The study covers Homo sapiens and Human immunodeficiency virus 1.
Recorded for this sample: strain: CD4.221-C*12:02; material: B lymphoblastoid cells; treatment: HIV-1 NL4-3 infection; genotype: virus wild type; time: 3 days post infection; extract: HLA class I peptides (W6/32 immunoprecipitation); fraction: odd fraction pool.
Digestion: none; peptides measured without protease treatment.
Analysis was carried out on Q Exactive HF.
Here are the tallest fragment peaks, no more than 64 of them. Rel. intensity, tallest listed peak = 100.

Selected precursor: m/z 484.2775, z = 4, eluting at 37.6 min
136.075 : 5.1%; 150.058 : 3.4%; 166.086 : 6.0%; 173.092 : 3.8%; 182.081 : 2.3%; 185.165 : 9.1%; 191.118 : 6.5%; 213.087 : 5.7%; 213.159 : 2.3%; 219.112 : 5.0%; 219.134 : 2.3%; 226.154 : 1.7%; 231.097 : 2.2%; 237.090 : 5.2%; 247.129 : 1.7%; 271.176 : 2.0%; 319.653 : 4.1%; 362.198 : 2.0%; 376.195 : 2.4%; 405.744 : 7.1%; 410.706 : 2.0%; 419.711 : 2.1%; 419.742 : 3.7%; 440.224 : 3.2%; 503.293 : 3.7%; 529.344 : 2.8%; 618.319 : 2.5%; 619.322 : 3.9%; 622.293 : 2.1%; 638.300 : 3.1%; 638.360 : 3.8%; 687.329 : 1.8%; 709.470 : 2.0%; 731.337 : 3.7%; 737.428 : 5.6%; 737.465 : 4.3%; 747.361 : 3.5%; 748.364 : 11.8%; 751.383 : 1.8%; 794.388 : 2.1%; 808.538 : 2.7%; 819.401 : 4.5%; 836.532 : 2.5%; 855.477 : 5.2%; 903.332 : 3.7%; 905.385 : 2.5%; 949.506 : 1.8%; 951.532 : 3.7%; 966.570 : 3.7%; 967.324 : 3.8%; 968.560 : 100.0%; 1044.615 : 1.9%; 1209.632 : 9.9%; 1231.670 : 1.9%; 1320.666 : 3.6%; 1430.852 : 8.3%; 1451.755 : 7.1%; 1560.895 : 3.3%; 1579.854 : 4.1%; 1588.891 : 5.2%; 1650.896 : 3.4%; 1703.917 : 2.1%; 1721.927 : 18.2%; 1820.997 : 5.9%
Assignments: 247.129 (y2 +ID); 622.293 (y5 +HTH); 1209.632 (y10); 1451.755 (y12 +LE); 1579.854 (y13 +K); 1650.896 (y14 +A); 1721.927 (y15 +A); 1820.997 (y16 +V); 213.159 (b2 +LV); 440.224 (y7-H2O(2+)); 1320.666 (y11-H2O); 1703.917 (y15-H2O); 185.165 (a2); 271.176 (internal-AAK)
Peptide: LVAAKLEPKSFKHTHID
Est. probability: 99%
Mods: none | Formula: C89H144N24O24 | Calculated mass: 1933.0785 Da | Mass error: +1.2 ppm | Intensity explained: 21% | Source protein: Transmembrane 9 superfamily member 2 (TM9SF2, Q99805) | Organism: Homo sapiens | Observed mass: 1933.081 Da | Residues whose order the peaks leave open: L6-E7, P8-K12, H13-H15, I16-D17